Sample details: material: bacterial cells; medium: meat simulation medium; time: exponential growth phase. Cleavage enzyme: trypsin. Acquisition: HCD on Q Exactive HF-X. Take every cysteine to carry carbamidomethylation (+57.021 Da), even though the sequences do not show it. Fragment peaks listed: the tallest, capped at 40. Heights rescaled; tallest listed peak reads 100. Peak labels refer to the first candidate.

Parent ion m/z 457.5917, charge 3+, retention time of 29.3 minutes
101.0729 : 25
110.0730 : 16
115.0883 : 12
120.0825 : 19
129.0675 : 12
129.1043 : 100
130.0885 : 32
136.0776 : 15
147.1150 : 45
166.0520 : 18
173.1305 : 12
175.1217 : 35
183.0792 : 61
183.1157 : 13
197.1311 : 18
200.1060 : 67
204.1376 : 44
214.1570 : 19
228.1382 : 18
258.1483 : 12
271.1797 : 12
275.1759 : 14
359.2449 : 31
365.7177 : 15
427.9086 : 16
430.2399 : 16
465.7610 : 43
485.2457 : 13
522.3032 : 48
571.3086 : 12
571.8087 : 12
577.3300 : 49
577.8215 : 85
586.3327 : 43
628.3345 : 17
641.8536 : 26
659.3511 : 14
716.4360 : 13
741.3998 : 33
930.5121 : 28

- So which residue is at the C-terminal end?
  K, lysine.

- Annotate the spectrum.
  129.1043 -> y1-H2O; 577.8215 -> y10-NH3++; 200.1060 -> b2; 183.0792 -> b2-NH3; 577.3300 -> y10-H2O++; 522.3032 -> y9++; 147.1150 -> y1; 465.7610 -> y8++; 586.3327 -> y10++; 130.0885 -> y1-NH3; 930.5121 -> y8; 641.8536 -> y11-NH3++; 101.0729 -> immonium Q; 430.2399 -> y7++; 365.7177 -> y6++; 275.1759 -> y2; 258.1483 -> y2-NH3

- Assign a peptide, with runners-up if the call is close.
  {"AQQLAEIRGEQK": "very high"}

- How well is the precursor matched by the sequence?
  Computed m/z 457.5844, giving +15.9 ppm error.

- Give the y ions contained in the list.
  y1, y2, y6, y7, y8, y9 and y10.